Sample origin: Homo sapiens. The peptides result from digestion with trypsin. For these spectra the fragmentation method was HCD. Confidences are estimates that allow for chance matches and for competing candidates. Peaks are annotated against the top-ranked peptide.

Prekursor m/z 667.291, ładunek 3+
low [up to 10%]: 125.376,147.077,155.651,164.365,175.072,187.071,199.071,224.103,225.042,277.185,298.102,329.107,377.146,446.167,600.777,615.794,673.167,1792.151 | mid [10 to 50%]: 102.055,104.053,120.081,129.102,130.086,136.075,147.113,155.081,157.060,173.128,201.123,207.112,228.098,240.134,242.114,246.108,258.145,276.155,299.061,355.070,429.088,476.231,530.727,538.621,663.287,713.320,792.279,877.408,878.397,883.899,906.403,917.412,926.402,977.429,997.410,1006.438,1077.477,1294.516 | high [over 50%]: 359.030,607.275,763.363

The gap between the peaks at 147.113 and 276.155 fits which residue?
It works out to 129.042, which fits glutamate (E) (residue mass 129.043).

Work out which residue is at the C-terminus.
K, that is, lysine.

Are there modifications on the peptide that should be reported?
No, nothing to report.

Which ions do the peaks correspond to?
607.275: y5+
763.363: y7+
877.408: y8+
147.113: y1+
246.108: b3+
228.098: b3-H2O+
201.123: int SL
1006.438: y9+
258.145: y2-H2O+
476.231: y4+
276.155: y2+
129.102: y1-H2O+
102.055: imm(E)
792.279: b9-H2O+
1077.477: y10+
104.053: imm(M)
157.060: b2-H2O+
130.086: y1-NH3+
530.727: y10-NH3++
1294.516: b14+
173.128: int SL-CO
147.077: a2+
446.167: b5-H2O+
175.072: b2+
377.146: b4+

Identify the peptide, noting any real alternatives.
SSAMSSDGSLAENGVMAEEK
Probability: 99%

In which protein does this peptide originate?
Constitutive coactivator of PPAR-gamma-like protein 1 (FAM120A, Q9NZB2), residues 1040 to 1059.

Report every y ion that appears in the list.
y1, y2, y4, y5, y7, y8, y9 and y10.

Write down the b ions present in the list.
b2, b3, b4 and b14.